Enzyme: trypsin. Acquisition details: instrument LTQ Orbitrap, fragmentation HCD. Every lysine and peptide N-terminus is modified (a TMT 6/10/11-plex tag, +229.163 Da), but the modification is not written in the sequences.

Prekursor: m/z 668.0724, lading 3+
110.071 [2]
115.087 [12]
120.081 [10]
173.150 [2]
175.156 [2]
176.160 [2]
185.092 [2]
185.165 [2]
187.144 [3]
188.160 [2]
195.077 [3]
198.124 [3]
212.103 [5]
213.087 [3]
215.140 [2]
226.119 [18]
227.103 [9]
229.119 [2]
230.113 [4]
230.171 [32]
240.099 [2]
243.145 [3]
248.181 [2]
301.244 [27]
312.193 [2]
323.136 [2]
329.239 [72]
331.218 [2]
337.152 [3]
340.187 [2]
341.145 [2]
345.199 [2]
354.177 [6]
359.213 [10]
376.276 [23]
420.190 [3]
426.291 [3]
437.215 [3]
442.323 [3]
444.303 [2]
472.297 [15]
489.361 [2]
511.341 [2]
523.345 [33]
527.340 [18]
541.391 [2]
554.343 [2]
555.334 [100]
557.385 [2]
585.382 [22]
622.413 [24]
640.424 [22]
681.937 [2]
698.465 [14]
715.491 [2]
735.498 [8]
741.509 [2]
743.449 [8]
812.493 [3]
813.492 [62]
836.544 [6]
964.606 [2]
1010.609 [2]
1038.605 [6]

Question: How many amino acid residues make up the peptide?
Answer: 13 residues in total.

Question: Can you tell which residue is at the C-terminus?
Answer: Residue: lysine (K).

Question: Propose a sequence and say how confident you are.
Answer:
#1 ELLLDPQQTLVFK (high)

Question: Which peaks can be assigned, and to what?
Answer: 120.081 (Imm-F); 230.171 (tag ion); 331.218 (a1); 341.145 (int(DPQ)); 354.177 (int(PQQ)); 359.213 (b1); 376.276 (y1); 444.303 (a2); 472.297 (b2); 523.345 (y2); 557.385 (a3); 585.382 (b3); 622.413 (y3); 698.465 (b4); 735.498 (y4); 813.492 (b5); 836.544 (y5); 964.606 (y6); 1010.609 (a7); 1038.605 (b7)

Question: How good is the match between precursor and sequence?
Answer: By calculation the m/z is 668.0711, which means an error of +1.9 ppm.

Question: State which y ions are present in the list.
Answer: y1, y2, y3, y4, y5 and y6.